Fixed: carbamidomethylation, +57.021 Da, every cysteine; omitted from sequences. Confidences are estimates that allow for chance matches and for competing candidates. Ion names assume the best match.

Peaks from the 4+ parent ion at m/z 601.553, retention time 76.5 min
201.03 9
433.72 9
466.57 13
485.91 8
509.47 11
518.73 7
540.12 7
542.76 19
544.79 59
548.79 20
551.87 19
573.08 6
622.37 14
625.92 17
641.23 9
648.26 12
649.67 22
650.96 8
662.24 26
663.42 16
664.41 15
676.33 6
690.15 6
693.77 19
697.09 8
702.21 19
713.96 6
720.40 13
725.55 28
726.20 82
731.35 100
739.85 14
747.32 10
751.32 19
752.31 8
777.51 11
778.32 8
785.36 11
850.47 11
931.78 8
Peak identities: 622.37 (y5) | 751.32 (y6) | 850.47 (y7) | 542.76 (y14+++) | 693.77 (y17+++) | 485.91 (b12+++) | 777.51 (b13++) | 551.87 (b14+++) | 697.09 (b17+++) | 201.03 (a2 or y2-NH3) | 752.31 (y6 isotope)
Top candidate: DLPHWERTGKYAVVEFCPKA
ID confidence: 99%
Calculated monoisotopic mass: 2402.1841 Da | Matched intensity: 20%

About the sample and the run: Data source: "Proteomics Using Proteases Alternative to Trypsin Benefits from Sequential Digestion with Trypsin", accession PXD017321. Material from Schizosaccharomyces pombe OY26 was analysed. Conditions of this sample: strain: oy26; material: whole cell lysate; extract: in-gel digest with AspN. Digested with Asp-N. Spectra were recorded on LTQ Orbitrap Elite using CID fragmentation. The fragment scans are low resolution (about ±0.5 m/z).